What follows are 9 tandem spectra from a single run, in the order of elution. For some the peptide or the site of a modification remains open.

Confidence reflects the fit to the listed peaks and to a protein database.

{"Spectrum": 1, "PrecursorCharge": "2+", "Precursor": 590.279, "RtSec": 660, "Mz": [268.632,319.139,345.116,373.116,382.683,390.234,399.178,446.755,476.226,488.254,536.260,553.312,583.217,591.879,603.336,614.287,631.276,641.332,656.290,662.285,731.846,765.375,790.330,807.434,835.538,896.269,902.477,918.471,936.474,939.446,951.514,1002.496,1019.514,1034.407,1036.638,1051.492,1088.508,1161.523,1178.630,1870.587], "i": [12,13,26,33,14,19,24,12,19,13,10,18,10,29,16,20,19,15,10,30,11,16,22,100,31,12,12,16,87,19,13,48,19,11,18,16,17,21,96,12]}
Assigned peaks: 390.234 -> y3+ +DKK; 603.336 -> y5+ +NV; 807.434 -> y7+ +GF; 936.474 -> y8+ +E; 1019.514 -> y9+ +T[-18.0106]; 373.116 -> b3+ +C[+57.0215]T[-18.0106]E; 918.471 -> y8-H2O+; 1002.496 -> y9-NH3+; 319.139 -> int(GFN)
Suggested sequence: C[+57.0215]T[-18.0106]EGFNVDKK
Estimated probability: 0.85
PTMs: carbamidomethylation on C1 and dehydration on T2
Elemental formula: C50H78N14O17S
Share of listed intensity explained: 37%
Protein match: Vitronectin (VTN, P04004)
Residues: 28-37

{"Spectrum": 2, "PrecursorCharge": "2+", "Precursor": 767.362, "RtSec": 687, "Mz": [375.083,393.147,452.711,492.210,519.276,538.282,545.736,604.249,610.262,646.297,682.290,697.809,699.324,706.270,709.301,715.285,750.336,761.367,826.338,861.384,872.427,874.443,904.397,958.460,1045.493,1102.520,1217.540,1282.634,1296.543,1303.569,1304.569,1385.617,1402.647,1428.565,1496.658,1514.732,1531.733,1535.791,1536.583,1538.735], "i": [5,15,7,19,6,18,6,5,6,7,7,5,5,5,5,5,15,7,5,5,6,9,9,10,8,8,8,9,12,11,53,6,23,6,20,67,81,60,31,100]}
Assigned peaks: 1402.647 -> y12+; 1385.617 -> y12-NH3+
Suggested sequence: MIN[+0.9840]LSEPDTIDER
Estimated probability: 0.40
Runners-up: PC[+57.0215]QLC[+57.0215]LC[+57.0215]LANQR at M+1 - 0.15

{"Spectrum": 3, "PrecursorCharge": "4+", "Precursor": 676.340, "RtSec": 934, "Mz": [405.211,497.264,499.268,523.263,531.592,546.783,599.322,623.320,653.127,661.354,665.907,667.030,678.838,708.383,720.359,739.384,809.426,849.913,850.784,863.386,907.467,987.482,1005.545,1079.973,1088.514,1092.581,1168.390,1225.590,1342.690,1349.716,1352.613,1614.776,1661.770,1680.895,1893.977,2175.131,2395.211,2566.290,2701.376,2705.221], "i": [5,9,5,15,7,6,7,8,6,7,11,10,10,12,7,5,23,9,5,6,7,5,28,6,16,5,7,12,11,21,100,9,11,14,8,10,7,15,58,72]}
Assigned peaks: 523.263 -> y4+; 708.383 -> y5+ +K[+57.0215]; 809.426 -> y6+ +T; 405.211 -> y6++; 1005.545 -> y8+ +PV; 1092.581 -> y9+ +S; 546.783 -> y9++; 1349.716 -> y12+ +GLS; 739.384 -> y13++ +Q; 599.322 -> b5+; 987.482 -> b8+ +C[+57.0215]EV; 1088.514 -> b9+ +T; 1225.590 -> b10+ +H
Suggested sequence: HKVYAC[+57.0215]EVTHQGLSSPVTK[+57.0215]SFNR
Estimated probability: 0.40

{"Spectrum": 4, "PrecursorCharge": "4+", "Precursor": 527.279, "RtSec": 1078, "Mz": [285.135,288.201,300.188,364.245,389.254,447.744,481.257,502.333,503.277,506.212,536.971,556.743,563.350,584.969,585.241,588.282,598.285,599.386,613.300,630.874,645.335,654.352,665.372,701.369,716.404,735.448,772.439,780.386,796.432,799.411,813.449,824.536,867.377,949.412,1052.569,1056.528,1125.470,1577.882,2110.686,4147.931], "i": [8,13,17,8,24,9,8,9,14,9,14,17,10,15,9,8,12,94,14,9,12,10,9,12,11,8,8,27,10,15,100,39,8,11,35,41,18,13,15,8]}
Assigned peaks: 288.201 -> y2+ +LR; 389.254 -> y3+ +T; 502.333 -> y4+ +L; 599.386 -> y5+ +P; 364.245 -> y6++ +K; 824.536 -> y7+ +P; 630.874 -> y11++; 585.241 -> b9++
Suggested sequence: [+57.0215]-YTC[+57.0215]HVQHEGLPKPLTLR
Estimated probability: 0.45
Runners-up: YTC[+57.0215]H[+57.0215]VQHEGLPKPLTLR - 0.25

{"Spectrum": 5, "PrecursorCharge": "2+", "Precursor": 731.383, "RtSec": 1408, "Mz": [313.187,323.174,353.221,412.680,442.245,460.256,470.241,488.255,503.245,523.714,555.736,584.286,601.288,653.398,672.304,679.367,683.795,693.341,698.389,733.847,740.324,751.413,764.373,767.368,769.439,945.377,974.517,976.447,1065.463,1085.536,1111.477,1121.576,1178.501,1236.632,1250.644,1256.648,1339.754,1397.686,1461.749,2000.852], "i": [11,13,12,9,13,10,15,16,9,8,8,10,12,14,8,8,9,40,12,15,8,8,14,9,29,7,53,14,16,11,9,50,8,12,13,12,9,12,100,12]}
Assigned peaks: 693.341 -> y7+; 764.373 -> y8+ +A; 974.517 -> y10+ +PL; 1121.576 -> y11+ +F; 488.255 -> b5+; 698.389 -> b7+ +PL; 769.439 -> b8+ +A; 323.174 -> b4-H2O+; 470.241 -> b5-H2O+; 751.413 -> b8-H2O+; 460.256 -> a5+
Suggested sequence: GPSVFPLAPSSKSTS
Estimated probability: 0.90
PTMs: none
Elemental formula: C65H104N16O22
Share of listed intensity explained: 39%

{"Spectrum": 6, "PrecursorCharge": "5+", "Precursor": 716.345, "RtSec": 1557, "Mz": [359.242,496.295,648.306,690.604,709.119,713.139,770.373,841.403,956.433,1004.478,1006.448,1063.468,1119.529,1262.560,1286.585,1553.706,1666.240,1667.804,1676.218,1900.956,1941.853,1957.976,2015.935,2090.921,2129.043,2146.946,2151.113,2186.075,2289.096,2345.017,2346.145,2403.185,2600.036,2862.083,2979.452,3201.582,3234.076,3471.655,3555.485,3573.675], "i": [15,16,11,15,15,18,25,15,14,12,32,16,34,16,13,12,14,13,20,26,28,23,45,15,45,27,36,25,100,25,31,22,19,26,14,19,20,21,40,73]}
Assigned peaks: 359.242 -> y3+ +LAR; 496.295 -> y4+ +H; 770.373 -> y6+ +NC[+57.0215]; 841.403 -> y7+ +A; 1004.478 -> y8+ +Y; 1262.560 -> y10+ +EE; 1900.956 -> y15+; 1957.976 -> y16+ +G; 2186.075 -> y18+ +LD; 2346.145 -> y19+ +C[+57.0215]; 2979.452 -> y24+; 1006.448 -> b8+; 1119.529 -> b9+ +L
Suggested sequence: NLNEKDYELLC[+57.0215]LDGTRK[+57.0215]PVEEYANC[+57.0215]HLAR
Estimated probability: 0.15
Runners-up: NLNEKDYELLC[+57.0215]LD[+57.0215]GTRKPVEEYANC[+57.0215]HLAR - 0.05; [+57.0215]-NLNEKDYELLC[+57.0215]LDGTRKPVEEYANC[+57.0215]HLAR - 0.05

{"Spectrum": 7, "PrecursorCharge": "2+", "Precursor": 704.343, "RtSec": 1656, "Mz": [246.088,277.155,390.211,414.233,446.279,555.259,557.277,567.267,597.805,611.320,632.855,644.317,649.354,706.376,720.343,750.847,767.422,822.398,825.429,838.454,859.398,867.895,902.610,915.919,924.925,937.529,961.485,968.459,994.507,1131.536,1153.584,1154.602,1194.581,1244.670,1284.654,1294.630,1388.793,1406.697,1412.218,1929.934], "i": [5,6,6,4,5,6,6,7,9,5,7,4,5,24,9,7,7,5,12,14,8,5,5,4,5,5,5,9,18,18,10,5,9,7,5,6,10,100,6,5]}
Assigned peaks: 557.277 -> y5+; 720.343 -> y6+ +Y; 968.459 -> y8+ +FT; 277.155 -> b2+ +LY
Suggested sequence: LYYFTYHASSR
Estimated probability: 0.85
PTMs: none
Elemental formula: C67H90N16O18
Share of listed intensity explained: 8%
Protein match: Complement C1q subcomponent subunit B (C1QB, P02746)
Residues: 167-177

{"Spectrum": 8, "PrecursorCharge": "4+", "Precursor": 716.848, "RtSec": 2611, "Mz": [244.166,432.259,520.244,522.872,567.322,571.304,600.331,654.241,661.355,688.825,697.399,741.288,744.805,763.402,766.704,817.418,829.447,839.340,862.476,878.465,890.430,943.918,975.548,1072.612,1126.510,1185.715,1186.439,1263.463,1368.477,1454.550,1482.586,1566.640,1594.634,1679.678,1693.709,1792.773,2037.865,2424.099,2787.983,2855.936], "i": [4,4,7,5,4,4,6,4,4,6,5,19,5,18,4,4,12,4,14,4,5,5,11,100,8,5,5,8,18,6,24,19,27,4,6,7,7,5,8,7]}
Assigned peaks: 244.166 -> y2+ +PK; 600.331 -> y5+ +IQD; 763.402 -> y6+ +Y; 862.476 -> y7+ +V; 975.548 -> y8+ +L; 1072.612 -> y9+ +P; 1566.640 -> b13+; 1679.678 -> b14+ +L; 1792.773 -> b15+ +I; 520.244 -> int(YIQD)
Suggested sequence: VVSM[+15.9949]DENFHPLNELIPLVYIQDPK and a calcium ion in place of two protons (+37.947 Da), position not fixed by the fragments
Estimated probability: 0.30
Runners-up: VVSMDENFHP[+15.9949]LNELIPLVYIQDPK + a calcium ion in place of two protons (+37.947 Da) (site open) - 0.05

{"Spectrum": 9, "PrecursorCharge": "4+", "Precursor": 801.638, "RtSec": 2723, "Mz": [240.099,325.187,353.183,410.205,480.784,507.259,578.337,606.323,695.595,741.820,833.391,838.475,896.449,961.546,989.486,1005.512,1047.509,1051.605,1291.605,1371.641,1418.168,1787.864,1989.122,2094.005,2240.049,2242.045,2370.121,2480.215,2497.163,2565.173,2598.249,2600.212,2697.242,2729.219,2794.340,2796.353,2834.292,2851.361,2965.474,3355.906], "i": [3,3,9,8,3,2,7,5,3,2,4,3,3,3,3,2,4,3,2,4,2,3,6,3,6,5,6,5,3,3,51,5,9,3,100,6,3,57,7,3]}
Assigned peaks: 896.449 -> y15++; 2240.049 -> y18+ +FWD; 2497.163 -> y20+ +QE; 2598.249 -> y21+ +T; 2697.242 -> y22+ +V; 2794.340 -> y23+ +P; 2851.361 -> y24+ +G; 240.099 -> b2+ +[-18.0106]-EQ; 353.183 -> b3+ +L; 410.205 -> b4+ +G; 507.259 -> b5+ +P; 606.323 -> b6+ +V; 2834.292 -> y24-NH3+; 325.187 -> a3+
Suggested sequence: [-18.0106]-EQLGPVTQEFWDNLEKETEGLRQEMSK
Estimated probability: 0.35

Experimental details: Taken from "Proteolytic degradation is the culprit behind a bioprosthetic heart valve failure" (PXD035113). Organism: Homo sapiens. The digest was prepared with trypsin. Instrument used: maXis.